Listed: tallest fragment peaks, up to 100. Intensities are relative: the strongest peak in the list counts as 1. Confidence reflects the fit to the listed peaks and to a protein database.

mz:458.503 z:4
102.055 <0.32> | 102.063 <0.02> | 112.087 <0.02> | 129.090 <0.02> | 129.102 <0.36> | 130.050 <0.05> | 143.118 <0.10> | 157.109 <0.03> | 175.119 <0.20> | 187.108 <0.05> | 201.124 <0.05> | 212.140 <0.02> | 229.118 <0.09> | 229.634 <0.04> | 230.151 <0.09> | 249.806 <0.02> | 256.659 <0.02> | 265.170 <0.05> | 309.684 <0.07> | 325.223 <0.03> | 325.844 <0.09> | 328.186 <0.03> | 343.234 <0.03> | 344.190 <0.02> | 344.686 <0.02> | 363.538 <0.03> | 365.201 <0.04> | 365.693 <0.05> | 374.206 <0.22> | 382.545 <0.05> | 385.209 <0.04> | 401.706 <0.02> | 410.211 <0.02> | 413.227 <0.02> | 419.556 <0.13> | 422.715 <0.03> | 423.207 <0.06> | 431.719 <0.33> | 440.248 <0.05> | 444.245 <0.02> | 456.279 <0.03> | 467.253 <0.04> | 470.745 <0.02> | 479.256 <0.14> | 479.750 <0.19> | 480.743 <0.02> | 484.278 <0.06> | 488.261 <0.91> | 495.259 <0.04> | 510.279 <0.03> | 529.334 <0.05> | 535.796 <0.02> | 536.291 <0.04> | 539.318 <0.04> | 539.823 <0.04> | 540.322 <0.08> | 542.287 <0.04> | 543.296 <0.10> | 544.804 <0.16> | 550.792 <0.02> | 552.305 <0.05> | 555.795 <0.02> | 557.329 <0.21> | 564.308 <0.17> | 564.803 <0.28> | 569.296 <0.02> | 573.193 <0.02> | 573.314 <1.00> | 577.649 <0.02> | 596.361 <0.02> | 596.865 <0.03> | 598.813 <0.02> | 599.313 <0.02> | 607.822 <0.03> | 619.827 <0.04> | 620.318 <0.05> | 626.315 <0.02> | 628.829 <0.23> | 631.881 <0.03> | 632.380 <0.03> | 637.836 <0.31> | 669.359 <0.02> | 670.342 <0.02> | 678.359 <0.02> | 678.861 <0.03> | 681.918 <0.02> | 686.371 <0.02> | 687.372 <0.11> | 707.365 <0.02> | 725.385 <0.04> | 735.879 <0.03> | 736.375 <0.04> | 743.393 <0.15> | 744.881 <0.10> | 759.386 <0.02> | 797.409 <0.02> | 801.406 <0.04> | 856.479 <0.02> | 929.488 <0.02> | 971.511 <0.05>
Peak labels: y1 +R 175.119, y4++ +MRR 309.684, y5++ +E 374.206, y5+++ 249.806, y6++ +D 431.719, y7++ +L 488.261, y7+++ 325.844, y8++ +I 544.804, y8+++ 363.538, y9++ +G 573.314, y9+++ 382.545, y10++ +E 637.836, y11++ +V 687.372, y12++ +D 744.881, b2 +TK 230.151, b3 +L 343.234, b4++ +D 229.634, b5 +V 557.329, b6 +E 686.371, b7 +G 743.393, b8 +I 856.479, y1-H2O 157.109, y5-H2O++ 365.201, y5-NH3++ 365.693, y6-H2O++ 422.715, y6-NH3++ 423.207, y7-H2O++ 479.256, y7-NH3++ 479.750, y8-H2O++ 535.796, y8-NH3++ 536.291, y9-H2O++ 564.308, y9-NH3++ 564.803, y10-H2O++ 628.829, y11-H2O++ 678.359, y11-NH3++ 678.861, y12-H2O++ 735.879, y12-NH3++ 736.375, b2-H2O 212.140, b3-H2O 325.223, b4-H2O 440.248, b5-H2O 539.318, b7-H2O 725.385, a5 529.334, LD-CO internal 201.124, LD internal 229.118, LDV internal 328.186, KLDV internal 456.279, imm. E 102.055, imm. R-NH3 112.087
Sequences that fit:
  TKLDVEGILDEMRRR | secure
Protein match: Small ribosomal subunit protein bS21 (rpsU, B2UNE2); Protein positions: 21-35; Neutral mass: 1829.983 Da

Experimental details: The sample was sourced from Akkermansia muciniphila ATCC BAA-835. Conditions of this sample: strain: MucT (ATCC BAA-835); material: cells; medium: basal medium; treatment: vehicle control; time: 12 h. Digestion: trypsin. Instrument: Orbitrap Exploris 480 (fragmentation by HCD).